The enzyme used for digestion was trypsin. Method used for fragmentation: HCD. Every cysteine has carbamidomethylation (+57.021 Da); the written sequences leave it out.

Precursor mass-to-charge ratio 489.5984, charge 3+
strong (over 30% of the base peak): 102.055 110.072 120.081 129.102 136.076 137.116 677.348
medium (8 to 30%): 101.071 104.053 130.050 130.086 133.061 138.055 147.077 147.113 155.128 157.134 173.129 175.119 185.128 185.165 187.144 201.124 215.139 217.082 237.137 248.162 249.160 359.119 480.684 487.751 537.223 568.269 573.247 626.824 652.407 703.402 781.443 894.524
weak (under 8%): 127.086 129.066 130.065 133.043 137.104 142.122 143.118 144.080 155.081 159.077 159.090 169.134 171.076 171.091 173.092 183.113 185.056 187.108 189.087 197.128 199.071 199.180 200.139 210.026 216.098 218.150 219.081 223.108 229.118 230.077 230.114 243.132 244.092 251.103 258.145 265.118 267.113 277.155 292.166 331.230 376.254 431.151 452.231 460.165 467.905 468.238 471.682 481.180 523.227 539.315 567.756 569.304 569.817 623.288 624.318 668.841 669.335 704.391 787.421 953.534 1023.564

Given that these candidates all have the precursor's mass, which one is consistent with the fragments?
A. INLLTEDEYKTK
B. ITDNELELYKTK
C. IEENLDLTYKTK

B = ITDNELELYKTK.

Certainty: very high
Marked peaks: imm E 102.055, y1-H2O 129.102, y1-NH3 130.086, imm Y 136.076, y1 147.113, a2 187.144, b2-H2O 197.128, b2 215.139, y2 248.162, DNE internal 359.119, y3 376.254, TDNE internal 460.165, y4 539.315, y9++ 569.304, b5 573.247, y10++ 626.824, y5 652.407, y11-NH3++ 668.841, y11++ 677.348, y6 781.443, y7 894.524, y8 1023.564